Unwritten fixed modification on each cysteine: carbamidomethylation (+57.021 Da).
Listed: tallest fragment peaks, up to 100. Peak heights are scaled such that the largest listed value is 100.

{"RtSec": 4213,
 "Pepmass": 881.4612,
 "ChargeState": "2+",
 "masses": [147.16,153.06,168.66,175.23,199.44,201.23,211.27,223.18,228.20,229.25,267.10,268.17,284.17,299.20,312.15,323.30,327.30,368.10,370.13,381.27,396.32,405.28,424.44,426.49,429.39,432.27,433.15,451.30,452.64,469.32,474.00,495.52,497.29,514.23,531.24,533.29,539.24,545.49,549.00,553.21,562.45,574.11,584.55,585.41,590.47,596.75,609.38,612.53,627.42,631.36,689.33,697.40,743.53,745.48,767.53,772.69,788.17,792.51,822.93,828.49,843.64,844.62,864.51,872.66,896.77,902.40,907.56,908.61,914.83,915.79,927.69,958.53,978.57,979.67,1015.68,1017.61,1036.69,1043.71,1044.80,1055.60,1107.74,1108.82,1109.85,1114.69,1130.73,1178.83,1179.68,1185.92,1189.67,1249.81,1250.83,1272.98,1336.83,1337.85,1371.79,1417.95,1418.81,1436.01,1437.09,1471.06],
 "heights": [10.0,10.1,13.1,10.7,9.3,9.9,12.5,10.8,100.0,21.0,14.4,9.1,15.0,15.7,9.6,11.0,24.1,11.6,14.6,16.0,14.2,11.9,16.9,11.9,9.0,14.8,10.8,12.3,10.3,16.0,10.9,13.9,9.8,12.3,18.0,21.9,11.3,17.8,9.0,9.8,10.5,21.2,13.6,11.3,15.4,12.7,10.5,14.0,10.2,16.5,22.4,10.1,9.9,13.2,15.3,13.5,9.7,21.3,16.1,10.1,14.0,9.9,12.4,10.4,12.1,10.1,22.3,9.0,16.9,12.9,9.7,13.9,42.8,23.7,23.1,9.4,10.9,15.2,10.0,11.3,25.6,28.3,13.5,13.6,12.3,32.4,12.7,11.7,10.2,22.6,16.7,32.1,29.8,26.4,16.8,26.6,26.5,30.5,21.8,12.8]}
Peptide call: VQVVSAAEAAM(+15.99)VGGSITR (0.99)
Modified residues: oxidation on M11
Precursor error: -0.7 ppm
Backbone bonds with an ion: 12 of 17
Marked peaks:
m/z 228.20: b2
m/z 978.57: y10
m/z 1178.83: y12
m/z 1436.01: y15
m/z 1336.83: y14
m/z 1337.85: y14 iso1
m/z 1107.74: y11
m/z 327.30: b3
m/z 979.67: y10 iso1
m/z 1249.81: y13
m/z 689.33: y7
m/z 907.56: y9
m/z 533.29: y5
m/z 1437.09: y15 iso1
m/z 1250.83: y13 iso1
m/z 299.20: a3
m/z 590.47: y6
m/z 767.53: b8-NH3
m/z 495.52: b5-H2O
m/z 584.55: b6
m/z 1179.68: y12 iso1
m/z 211.27: b2-NH3
m/z 426.49: b4
m/z 1055.60: b11-H2O
m/z 175.23: y1
m/z 872.66: prec-H2O^2
m/z 627.42: a7

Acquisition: Peptides were produced with trypsin as the protease. Spectra were acquired by HCD fragmentation. The fragment scans are low resolution (about ±0.5 m/z).